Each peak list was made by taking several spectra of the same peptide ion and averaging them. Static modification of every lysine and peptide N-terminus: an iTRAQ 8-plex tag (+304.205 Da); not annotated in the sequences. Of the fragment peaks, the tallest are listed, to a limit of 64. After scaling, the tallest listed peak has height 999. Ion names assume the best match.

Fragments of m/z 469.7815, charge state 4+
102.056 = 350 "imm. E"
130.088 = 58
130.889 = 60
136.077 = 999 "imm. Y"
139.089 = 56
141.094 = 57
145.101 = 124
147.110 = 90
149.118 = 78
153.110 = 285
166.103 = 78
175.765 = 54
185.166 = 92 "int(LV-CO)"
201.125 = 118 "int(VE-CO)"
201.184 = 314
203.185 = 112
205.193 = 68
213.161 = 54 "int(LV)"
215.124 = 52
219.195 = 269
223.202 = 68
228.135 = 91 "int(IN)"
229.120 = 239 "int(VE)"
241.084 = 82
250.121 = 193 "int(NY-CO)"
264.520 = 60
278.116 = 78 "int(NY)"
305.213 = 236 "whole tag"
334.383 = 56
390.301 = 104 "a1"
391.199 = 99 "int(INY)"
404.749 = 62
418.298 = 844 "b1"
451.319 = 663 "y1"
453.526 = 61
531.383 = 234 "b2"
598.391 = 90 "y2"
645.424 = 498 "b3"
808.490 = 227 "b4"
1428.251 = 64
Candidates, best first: {"LINYLVEEFK": "near certain, 99%"}
PTMs: only the fixed ones
Chemical formula: C75[13C]14H142N18[15N]2O23
Intensity explained: 70%
Bond coverage: 6 of 9
Taxon: Escherichia coli
Residues the ladder does not order: L5-E8

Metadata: Source species: Escherichia coli. Fragmentation type: HCD.